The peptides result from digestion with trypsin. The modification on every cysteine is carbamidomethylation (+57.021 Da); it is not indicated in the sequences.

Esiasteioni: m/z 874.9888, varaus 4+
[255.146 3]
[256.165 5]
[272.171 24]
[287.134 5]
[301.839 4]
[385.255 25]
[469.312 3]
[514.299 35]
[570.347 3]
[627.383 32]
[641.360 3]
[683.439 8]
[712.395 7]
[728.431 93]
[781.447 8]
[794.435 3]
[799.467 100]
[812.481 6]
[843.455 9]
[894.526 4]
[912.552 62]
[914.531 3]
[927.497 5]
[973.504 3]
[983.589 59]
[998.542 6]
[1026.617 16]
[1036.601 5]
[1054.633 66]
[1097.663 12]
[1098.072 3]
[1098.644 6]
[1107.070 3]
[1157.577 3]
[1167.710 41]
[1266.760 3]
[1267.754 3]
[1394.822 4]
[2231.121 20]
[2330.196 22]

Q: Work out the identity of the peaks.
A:
y2-NH3 255.146
int(IAA) 256.165
y2 272.171
int(QAS) 287.134
y3 385.255
b4 469.312
y4 514.299
y5 627.383
b6 683.439
y6 728.431
y7-H2O 781.447
b15^2+ 794.435
y7 799.467
b7 812.481
y8-H2O 894.526
y8 912.552
y9 983.589
b9 1026.617
y10-H2O 1036.601
y10 1054.633
b10 1097.663
b22-H2O^2+ 1107.070
y11 1167.710
y12 1266.760
y12 13C 1267.754
y13 1394.822
b22 2231.121
b23 2330.196

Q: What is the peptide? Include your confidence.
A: VKQLTLETLASSSTQASQASAQVIAAIATIELPR 99%

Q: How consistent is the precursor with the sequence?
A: Calc. m/z 874.9860, error +3.2 ppm.

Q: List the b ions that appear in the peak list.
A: b4, b6, b7, b9, b10, b15, b22 and b23.